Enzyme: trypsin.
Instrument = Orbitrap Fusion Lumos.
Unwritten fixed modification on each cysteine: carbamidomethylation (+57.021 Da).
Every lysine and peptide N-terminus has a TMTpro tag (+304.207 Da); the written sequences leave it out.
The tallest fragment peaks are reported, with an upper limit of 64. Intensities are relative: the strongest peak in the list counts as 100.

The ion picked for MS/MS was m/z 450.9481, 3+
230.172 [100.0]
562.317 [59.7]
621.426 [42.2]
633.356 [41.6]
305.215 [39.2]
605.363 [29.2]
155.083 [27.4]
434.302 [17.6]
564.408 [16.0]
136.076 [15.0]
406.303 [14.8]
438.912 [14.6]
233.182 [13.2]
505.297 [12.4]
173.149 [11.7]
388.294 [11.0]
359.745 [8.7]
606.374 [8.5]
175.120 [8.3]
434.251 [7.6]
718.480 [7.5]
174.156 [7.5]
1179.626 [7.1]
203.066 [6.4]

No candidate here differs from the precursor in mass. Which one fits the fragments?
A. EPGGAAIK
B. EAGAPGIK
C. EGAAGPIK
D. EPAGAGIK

Final answer: B, EAGAPGIK. Matched ions (b and y): 2 for A, 8 for B, 6 for C and 3 for D.

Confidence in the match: near certain, 99%
Matched peaks: 305.215 whole tag, 359.745 y4++, 434.251 b1, 505.297 b2, 562.317 b3, 564.408 y2, 605.363 a4, 621.426 y3, 633.356 b4, 718.480 y4